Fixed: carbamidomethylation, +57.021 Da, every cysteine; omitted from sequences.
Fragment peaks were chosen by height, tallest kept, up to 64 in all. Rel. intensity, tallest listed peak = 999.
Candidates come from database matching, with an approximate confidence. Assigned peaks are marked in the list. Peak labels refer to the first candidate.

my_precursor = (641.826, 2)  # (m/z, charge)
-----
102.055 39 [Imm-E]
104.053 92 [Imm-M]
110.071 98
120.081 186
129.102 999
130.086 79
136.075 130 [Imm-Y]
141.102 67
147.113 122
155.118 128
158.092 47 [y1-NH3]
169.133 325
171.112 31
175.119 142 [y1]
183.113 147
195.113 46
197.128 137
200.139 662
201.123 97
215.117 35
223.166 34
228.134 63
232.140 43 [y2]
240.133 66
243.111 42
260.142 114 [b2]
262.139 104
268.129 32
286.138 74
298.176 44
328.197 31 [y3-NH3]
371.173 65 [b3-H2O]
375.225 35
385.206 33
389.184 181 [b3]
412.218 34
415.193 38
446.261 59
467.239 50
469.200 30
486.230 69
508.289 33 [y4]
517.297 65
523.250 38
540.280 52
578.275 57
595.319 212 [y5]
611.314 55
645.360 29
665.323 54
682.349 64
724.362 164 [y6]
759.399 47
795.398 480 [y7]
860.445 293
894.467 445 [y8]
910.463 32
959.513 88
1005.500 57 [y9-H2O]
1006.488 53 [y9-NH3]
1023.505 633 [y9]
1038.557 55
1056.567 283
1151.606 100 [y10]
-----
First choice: MKEVAESYLGR (confident)
Modified residues: none; Theoretical neutral mass: 1281.6387 Da; Backbone bonds with an ion: 9 of 10; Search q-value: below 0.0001; Order not shown by the fragments: Y8-L9

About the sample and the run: The material is from Schistosoma mansoni. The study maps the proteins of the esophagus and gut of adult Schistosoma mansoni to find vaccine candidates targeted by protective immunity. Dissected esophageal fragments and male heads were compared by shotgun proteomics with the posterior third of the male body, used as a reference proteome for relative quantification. The protease here was trypsin.